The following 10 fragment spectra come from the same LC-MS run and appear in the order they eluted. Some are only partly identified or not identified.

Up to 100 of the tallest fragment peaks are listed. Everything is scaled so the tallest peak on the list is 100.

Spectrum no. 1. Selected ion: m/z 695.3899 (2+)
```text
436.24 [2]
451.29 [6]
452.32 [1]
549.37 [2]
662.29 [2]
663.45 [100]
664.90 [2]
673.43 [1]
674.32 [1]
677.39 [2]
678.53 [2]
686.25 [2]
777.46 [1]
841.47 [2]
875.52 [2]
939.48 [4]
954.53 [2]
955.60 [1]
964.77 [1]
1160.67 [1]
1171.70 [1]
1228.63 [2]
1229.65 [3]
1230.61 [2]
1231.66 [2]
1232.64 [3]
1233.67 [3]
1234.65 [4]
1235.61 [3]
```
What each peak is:
mz,ion
451.29,y1
954.53,y6
436.24,b1
677.39,b4
939.48,b6
686.25,precursor-H2O 2+
452.32,y1 M+1
955.60,y6 M+1
Candidate peptides:
1) [+304.2071]-MLGAM[+15.9949]DK[+304.2071]: likely

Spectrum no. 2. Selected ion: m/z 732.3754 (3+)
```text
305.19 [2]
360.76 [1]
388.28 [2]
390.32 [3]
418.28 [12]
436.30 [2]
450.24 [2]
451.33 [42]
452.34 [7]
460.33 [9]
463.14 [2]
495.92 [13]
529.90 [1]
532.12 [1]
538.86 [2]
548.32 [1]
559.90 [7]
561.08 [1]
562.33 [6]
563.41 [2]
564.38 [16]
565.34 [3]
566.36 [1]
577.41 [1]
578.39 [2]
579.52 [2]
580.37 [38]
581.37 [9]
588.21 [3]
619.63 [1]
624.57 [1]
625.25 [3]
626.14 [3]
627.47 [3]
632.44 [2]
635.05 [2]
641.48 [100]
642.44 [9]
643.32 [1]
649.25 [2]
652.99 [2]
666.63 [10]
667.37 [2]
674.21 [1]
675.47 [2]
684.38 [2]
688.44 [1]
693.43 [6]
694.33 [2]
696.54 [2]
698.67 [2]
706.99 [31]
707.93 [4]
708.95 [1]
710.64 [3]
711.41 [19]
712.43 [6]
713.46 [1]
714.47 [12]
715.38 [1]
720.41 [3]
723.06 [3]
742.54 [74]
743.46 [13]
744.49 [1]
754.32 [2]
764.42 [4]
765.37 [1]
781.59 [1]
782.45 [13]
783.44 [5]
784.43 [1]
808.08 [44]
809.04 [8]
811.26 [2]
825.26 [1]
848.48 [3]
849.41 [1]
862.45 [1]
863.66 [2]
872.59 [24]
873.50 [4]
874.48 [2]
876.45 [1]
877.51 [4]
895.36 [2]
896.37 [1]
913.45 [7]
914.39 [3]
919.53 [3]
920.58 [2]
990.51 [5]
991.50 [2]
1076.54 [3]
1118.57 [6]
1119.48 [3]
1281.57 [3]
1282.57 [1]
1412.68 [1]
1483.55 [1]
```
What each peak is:
mz,ion
451.33,y1
580.37,y2
711.41,y3
782.45,y4
913.45,y5
1076.54,y6
538.86,y6 2+
578.39,b3
649.25,b4
720.41,b5
848.48,b6
919.53,b7
460.33,b7 2+
990.51,b8
495.92,b8 2+
1118.57,b9
559.90,b9 2+
1281.57,b10
641.48,b10 2+
1412.68,b11
706.99,b11 2+
742.54,b12 2+
808.08,b13 2+
872.59,b14 2+
562.33,y2-H2O
693.43,y3-H2O
452.34,y1 M+1
563.41,y2-H2O M+1
581.37,y2 M+1
712.43,y3 M+1
783.44,y4 M+1
849.41,b6 M+1
914.39,y5 M+1
920.58,b7 M+1
991.50,b8 M+1
1119.48,b9 M+1
1282.57,b10 M+1
Candidate peptides:
1) [+304.2071]-GTDAAQAAQYMAMEK[+304.2071] as its M+1 isotope: confident

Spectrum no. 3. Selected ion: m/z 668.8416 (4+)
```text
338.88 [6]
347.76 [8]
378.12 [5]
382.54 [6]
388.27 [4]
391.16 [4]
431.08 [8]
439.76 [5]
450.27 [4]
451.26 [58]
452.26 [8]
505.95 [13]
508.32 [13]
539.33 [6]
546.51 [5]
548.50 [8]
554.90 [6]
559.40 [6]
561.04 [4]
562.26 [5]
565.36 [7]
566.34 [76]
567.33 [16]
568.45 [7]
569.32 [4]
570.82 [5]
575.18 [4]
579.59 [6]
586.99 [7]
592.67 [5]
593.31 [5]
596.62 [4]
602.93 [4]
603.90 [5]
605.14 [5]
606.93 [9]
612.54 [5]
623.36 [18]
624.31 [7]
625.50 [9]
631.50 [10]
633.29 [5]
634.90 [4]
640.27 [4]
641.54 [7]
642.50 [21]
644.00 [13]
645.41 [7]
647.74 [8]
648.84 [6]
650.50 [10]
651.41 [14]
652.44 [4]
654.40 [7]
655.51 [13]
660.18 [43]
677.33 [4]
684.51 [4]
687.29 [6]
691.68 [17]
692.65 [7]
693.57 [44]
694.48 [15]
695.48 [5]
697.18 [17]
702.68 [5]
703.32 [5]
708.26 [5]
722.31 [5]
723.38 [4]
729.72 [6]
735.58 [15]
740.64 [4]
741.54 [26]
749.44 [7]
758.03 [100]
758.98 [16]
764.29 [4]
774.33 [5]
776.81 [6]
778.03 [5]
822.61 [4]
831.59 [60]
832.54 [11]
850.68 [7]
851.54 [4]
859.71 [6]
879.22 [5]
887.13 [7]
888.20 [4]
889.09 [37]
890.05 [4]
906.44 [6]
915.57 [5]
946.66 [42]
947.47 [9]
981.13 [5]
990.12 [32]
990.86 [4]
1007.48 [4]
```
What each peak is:
mz,ion
451.26,y1
566.34,y2
645.41,b3
644.00,b9 2+
693.57,b10 2+
758.03,b11 2+
831.59,b12 2+
889.09,b13 2+
946.66,b14 2+
990.12,b15 2+
452.26,y1 M+1
567.33,y2 M+1
Candidate peptides:
1) [+304.2071]-ILNN[+0.9840]GHAFNVEFDDSQDK[+304.2071]: likely
2) [+304.2071]-ILNNGHAFN[+0.9840]VEFDDSQDK[+304.2071]: unlikely

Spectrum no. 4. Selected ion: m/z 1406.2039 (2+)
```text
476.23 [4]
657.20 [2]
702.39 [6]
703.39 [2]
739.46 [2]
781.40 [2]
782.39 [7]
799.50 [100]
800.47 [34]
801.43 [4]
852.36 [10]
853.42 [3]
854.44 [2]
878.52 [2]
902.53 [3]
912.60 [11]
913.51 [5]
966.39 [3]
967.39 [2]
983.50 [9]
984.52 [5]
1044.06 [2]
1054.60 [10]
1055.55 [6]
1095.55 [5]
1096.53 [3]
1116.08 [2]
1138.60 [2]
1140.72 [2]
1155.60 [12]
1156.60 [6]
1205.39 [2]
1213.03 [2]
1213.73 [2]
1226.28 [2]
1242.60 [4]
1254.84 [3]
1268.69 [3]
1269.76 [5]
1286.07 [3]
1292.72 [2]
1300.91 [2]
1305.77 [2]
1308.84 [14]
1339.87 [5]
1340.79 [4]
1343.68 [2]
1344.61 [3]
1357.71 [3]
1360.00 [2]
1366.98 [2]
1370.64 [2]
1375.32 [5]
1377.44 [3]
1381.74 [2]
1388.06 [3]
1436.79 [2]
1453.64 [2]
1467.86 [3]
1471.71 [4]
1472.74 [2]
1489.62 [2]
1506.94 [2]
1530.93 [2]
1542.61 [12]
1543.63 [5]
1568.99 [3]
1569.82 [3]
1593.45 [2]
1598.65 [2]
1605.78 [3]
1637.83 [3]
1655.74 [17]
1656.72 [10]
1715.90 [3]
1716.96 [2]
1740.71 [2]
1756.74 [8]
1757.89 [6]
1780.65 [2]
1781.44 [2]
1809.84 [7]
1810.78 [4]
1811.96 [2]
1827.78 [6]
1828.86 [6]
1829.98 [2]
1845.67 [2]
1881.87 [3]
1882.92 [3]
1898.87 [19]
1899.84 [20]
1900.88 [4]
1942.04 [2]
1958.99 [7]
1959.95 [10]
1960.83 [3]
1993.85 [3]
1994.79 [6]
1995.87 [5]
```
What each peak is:
mz,ion
476.23,y4
702.39,y6
799.50,y7
912.60,y8
983.50,y9
1054.60,y10
1155.60,y11
1268.69,y12
1339.87,y13
1467.86,y14
1715.90,y16
1958.99,y18
852.36,b5
966.39,b6
1095.55,b7
1242.60,b8
1471.71,b10
1542.61,b11
1655.74,b12
1756.74,b13
1827.78,b14
1898.87,b15
781.40,y7-H2O
782.39,y7-NH3
1942.04,y18-NH3
1453.64,b10-H2O
1637.83,b12-H2O
1809.84,b14-H2O
1881.87,b15-NH3
1993.85,b16-H2O
703.39,y6 M+1
800.47,y7 M+1
853.42,b5 M+1
913.51,y8 M+1
967.39,b6 M+1
984.52,y9 M+1
1055.55,y10 M+1
1096.53,b7 M+1
1156.60,y11 M+1
1340.79,y13 M+1
1472.74,b10 M+1
1543.63,b11 M+1
1656.72,b12 M+1
1716.96,y16 M+1
1757.89,b13 M+1
1828.86,b14 M+1
1882.92,b15-NH3 M+1
1899.84,b15 M+1
1959.95,y18 M+1
Candidate peptides:
1) [+304.2071]-ANC[+57.0215]SDNEFTQALTAAIPPESLTR as its M+1 isotope: confident

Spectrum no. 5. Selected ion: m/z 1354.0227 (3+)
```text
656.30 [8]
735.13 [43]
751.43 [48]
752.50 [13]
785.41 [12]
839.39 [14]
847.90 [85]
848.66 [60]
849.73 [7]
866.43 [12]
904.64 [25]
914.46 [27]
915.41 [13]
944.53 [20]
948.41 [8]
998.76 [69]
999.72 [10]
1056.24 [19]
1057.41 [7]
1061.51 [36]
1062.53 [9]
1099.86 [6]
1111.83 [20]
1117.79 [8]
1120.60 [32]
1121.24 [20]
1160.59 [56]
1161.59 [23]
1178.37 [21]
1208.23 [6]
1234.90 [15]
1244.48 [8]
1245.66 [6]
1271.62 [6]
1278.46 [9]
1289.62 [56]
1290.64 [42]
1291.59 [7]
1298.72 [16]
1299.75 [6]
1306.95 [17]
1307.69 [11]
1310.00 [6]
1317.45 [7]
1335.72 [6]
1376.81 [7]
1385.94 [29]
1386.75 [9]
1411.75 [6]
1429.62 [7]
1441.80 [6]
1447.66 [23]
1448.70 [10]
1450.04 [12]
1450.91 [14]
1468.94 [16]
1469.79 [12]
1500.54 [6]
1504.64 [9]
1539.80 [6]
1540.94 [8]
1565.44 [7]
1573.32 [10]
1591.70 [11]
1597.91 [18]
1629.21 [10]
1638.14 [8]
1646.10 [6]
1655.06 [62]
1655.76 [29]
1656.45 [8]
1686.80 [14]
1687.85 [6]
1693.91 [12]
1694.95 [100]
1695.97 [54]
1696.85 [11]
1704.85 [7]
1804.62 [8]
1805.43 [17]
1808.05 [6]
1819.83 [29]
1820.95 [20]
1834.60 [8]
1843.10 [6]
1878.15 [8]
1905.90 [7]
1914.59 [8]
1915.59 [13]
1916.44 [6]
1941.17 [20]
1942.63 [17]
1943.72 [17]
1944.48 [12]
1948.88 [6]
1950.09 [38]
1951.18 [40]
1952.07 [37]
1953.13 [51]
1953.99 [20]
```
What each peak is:
mz,ion
751.43,y3
866.43,y4
1298.72,y5
1411.75,y6
1468.94,y7
735.13,y7 2+
1597.91,y8
1694.95,y9
847.90,y9 2+
1808.05,y10
904.64,y10 2+
998.76,y12 2+
1056.24,y13 2+
1120.60,y14 2+
1178.37,y15 2+
1234.90,y16 2+
1278.46,y17 2+
1306.95,y18 2+
1385.94,y20 2+
1573.32,y23 2+
1638.14,y24 2+
1834.60,y27 2+
656.30,b3
785.41,b4
914.46,b5
1061.51,b6
1160.59,b7
1289.62,b8
1447.66,b10
1504.64,b11
1591.70,b12
1704.85,b13
1819.83,b14
1948.88,b15
1655.06,b25 2+
1376.81,y20-H2O 2+
1271.62,b8-H2O
1429.62,b10-H2O
1686.80,b13-H2O
752.50,y3 M+1
915.41,b5 M+1
1062.53,b6 M+1
1161.59,b7 M+1
1290.64,b8 M+1
1299.75,y5 M+1
1448.70,b10 M+1
1469.79,y7 M+1
1687.85,b13-H2O M+1
1695.97,y9 M+1
1820.95,b14 M+1
Candidate peptides:
1) [+304.2071]-STYEEFVEGTGSLDEDTSLPEGLK[+304.2071]DWNK[+304.2071] as its M+1 isotope: confident

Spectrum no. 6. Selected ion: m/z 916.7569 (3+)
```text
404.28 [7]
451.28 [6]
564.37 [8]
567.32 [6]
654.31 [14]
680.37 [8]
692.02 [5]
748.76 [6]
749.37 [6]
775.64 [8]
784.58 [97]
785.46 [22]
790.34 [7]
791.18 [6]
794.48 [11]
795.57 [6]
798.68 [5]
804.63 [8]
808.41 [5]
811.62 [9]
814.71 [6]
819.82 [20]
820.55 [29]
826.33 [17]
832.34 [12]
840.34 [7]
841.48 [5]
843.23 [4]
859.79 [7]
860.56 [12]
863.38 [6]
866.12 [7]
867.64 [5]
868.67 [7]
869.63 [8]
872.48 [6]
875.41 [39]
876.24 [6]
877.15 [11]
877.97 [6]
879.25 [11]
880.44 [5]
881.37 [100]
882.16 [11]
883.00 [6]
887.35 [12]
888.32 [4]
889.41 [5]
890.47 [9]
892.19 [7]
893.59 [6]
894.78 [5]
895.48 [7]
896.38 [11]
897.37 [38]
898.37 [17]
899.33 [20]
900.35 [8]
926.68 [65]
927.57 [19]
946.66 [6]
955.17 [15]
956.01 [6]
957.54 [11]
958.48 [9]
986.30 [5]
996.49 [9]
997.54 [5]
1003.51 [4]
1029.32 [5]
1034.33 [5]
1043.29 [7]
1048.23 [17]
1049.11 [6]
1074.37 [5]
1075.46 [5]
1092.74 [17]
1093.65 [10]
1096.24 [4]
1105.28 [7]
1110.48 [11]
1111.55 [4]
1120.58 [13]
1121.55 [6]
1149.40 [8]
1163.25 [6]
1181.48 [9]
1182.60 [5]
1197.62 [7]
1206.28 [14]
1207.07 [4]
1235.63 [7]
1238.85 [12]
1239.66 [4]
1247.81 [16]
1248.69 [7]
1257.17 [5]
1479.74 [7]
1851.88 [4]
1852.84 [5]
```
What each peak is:
mz,ion
654.31,y6
840.34,y7
897.37,y8
996.49,y9
1110.48,y10
1181.48,y11
404.28,b1
567.32,b2
680.37,b3
794.48,b4
957.54,b5
1120.58,b6
1235.63,b7
784.58,b10 2+
819.82,b11 2+
877.15,b12 2+
1851.88,b13
926.68,b13 2+
955.17,b14 2+
1048.23,b15 2+
1206.28,b18 2+
879.25,y8-H2O
1479.74,b9-NH3
775.64,b10-H2O 2+
1247.81,b19-H2O 2+
795.57,b4 M+1
898.37,y8 M+1
997.54,y9 M+1
1111.55,y10 M+1
1121.55,b6 M+1
1182.60,y11 M+1
1852.84,b13 M+1
Candidate peptides:
1) [+304.2071]-VYINYYDM[+15.9949]NAANVGWN[+0.9840]NSTFA: possible
2) [+304.2071]-VYINYYDM[+15.9949]NAANVGWNN[+0.9840]STFA: possible

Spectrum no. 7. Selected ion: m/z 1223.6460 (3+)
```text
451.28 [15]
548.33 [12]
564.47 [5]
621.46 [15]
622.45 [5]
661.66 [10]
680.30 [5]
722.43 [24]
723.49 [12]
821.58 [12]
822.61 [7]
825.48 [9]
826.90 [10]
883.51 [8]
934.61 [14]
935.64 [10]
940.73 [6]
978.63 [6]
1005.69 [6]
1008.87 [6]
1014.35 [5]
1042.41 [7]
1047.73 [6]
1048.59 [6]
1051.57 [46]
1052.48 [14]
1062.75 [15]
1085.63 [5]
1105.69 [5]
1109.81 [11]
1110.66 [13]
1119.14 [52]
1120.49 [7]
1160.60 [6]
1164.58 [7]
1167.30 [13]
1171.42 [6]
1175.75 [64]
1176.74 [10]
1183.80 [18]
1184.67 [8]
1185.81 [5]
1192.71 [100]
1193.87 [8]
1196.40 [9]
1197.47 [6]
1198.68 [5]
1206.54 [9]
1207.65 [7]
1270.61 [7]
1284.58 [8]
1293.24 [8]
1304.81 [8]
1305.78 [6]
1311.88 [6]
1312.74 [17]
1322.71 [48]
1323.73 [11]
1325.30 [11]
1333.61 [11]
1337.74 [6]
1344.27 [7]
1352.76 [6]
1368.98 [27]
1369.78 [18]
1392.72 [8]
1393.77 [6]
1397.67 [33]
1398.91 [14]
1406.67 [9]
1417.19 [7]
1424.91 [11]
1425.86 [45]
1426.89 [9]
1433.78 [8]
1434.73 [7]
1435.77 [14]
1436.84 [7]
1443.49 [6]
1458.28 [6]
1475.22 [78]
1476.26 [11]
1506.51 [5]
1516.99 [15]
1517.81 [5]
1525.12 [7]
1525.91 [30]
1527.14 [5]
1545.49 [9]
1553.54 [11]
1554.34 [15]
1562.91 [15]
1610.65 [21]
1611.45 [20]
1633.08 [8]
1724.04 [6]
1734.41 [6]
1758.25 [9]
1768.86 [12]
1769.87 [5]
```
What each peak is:
mz,ion
451.28,y1
564.47,y2
621.46,y3
722.43,y4
821.58,y5
934.61,y6
1047.73,y7
1304.81,y9
1433.78,y10
1014.35,y15 2+
1545.49,y25 2+
1311.88,b20 2+
1424.91,b22 2+
1553.54,b25 2+
1051.57,b7-H2O
1109.81,b17-H2O 2+
622.45,y3 M+1
723.49,y4 M+1
822.61,y5 M+1
935.64,y6 M+1
1052.48,b7-H2O M+1
1305.78,y9 M+1
1434.73,y10 M+1
Candidate peptides:
1) [+304.2071]-QFAPIHAEAPEFMEM[+15.9949]SVEQEILVTGIK[+304.2071]: possible
2) [+304.2071]-QFAPIHAEAPEFM[+15.9949]EMSVEQEILVTGIK[+304.2071]: possible
3) [+304.2071]-QFAP[+15.9949]IHAEAPEFMEMSVEQEILVTGIK[+304.2071]: unlikely

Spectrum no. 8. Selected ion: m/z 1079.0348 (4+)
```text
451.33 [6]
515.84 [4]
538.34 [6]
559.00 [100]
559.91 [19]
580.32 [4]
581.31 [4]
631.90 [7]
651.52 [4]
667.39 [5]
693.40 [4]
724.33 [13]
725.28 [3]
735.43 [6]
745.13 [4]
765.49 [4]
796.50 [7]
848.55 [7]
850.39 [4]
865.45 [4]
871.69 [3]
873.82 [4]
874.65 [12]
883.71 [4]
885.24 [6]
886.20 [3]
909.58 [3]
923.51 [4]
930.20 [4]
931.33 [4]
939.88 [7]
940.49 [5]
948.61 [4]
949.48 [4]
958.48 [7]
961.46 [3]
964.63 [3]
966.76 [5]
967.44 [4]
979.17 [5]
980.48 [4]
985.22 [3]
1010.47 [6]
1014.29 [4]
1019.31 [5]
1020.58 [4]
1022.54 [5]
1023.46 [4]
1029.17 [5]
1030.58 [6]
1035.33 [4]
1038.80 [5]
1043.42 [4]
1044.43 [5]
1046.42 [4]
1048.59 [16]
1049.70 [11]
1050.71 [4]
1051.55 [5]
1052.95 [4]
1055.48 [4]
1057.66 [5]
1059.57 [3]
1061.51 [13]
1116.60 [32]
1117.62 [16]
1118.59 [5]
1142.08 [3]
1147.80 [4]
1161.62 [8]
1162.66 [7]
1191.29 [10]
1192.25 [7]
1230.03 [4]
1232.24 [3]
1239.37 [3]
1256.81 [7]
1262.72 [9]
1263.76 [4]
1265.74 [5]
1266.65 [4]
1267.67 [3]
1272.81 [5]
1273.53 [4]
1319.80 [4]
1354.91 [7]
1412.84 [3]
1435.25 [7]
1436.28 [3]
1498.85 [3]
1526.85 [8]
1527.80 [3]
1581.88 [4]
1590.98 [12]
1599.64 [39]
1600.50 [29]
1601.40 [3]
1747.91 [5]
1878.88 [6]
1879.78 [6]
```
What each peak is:
mz,ion
451.33,y1
580.32,y2
865.45,y5
1116.60,y8
559.00,y8 2+
1191.29,y20 2+
1272.81,y21 2+
735.43,b4
949.48,b6
1048.59,b7
1161.62,b8
1262.72,b9
1319.80,b10
1599.64,b27 2+
1030.58,b7-H2O
1049.70,b7 M+1
1117.62,y8 M+1
1162.66,b8 M+1
1263.76,b9 M+1
Candidate peptides:
1) [+304.2071]-DDSIITVLTGN[+0.9840]GDYYSSGNDLTNFTDIPPGGVEEK[+304.2071]: likely
2) [+304.2071]-DDSIITVLTGNGDYYSSGNDLTN[+0.9840]FTDIPPGGVEEK[+304.2071]: unlikely

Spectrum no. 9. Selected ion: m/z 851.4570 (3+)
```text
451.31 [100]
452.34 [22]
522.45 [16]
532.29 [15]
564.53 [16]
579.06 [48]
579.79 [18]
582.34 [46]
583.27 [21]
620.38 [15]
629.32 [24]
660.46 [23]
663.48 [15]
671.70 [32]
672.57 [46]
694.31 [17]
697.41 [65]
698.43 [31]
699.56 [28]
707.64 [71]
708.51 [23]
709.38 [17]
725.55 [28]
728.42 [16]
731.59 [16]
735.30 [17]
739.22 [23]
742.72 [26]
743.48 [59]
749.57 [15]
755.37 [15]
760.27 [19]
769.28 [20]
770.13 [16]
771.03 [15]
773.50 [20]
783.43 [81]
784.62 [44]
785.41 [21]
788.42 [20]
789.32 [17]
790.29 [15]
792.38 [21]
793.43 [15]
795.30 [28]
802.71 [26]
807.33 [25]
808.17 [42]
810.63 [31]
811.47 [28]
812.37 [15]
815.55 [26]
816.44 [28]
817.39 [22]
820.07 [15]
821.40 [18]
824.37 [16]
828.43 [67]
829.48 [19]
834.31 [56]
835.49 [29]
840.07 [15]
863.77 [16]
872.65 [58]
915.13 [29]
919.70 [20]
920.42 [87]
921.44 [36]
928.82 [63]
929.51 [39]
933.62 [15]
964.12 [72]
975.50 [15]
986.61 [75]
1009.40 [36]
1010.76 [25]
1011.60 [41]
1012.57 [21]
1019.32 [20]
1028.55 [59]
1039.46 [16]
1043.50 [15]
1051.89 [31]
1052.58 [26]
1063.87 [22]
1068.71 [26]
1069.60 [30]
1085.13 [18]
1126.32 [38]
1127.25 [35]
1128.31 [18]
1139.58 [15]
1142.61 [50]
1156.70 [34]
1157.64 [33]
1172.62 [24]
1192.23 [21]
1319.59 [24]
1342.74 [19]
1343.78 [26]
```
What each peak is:
mz,ion
451.31,y1
582.34,y2
697.41,y3
810.63,y4
1068.71,y6
1139.58,y7
755.37,y10 2+
1043.50,b7
1156.70,b8
579.06,b8 2+
1342.74,b9
671.70,b9 2+
707.64,b10 2+
807.33,b12 2+
928.82,b14 2+
1051.89,b16 2+
452.34,y1 M+1
583.27,y2 M+1
698.43,y3 M+1
Candidate peptides:
1) [+304.2071]-PAEELAQLWAAEELDMK[+304.2071]: probable

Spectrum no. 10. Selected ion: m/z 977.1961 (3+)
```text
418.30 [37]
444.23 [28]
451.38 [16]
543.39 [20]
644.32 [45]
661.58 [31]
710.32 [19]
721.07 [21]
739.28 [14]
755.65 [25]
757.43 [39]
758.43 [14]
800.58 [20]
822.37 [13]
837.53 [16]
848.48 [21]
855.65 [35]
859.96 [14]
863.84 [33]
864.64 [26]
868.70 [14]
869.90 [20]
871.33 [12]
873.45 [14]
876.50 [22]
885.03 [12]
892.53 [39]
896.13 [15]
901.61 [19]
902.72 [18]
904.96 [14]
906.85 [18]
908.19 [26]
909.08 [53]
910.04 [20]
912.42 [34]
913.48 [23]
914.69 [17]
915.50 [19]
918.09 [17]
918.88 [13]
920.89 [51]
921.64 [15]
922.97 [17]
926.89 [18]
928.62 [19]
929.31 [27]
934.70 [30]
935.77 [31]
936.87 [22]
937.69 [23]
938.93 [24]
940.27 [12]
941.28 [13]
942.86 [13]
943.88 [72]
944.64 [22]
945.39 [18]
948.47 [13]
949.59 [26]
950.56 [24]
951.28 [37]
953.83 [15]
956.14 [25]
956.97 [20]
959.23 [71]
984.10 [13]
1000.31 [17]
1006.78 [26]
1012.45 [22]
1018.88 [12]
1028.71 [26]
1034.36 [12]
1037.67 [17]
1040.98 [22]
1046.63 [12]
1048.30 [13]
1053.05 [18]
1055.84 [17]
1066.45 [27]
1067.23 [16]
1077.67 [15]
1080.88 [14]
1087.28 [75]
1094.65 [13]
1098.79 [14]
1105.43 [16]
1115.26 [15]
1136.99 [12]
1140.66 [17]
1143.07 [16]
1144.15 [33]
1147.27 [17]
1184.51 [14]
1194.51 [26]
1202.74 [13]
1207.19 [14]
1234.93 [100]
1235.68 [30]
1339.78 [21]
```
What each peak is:
mz,ion
444.23,y4
543.39,y5
644.32,y6
757.43,y7
913.48,y9
1202.74,y12
959.23,y19 2+
1115.26,y22 2+
418.30,b1
800.58,b5
915.50,b6
1339.78,b10
908.19,b15 2+
1037.67,b18 2+
1087.28,b19 2+
855.65,b14-H2O 2+
1234.93,b22-H2O 2+
758.43,y7 M+1
Candidate peptides:
1) [+304.2071]-IPADVDPLTITSSLSSDGVLTVN[+0.9840]GPR: probable

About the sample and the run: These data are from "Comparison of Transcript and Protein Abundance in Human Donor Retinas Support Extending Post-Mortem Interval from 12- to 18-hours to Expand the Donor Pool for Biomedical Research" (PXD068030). Source species: Homo sapiens. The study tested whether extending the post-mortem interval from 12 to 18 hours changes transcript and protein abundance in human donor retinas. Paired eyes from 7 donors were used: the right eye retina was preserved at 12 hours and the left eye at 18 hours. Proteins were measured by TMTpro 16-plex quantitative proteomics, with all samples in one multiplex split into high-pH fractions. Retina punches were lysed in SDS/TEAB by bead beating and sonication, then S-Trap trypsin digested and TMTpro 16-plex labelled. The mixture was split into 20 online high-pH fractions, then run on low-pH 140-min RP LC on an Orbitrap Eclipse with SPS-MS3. Sample conditions: material: retina (macular punch inferior to fovea); mixed in multiplex: post-mortem interval 12 h and 18 h, 7 donors; fraction: high pH fraction 26% acetonitrile. The digestion used trypsin. Fragmentation was carried out by CID, with Orbitrap Eclipse as the instrument. Fragment masses are of low resolution, good to about 0.5 m/z.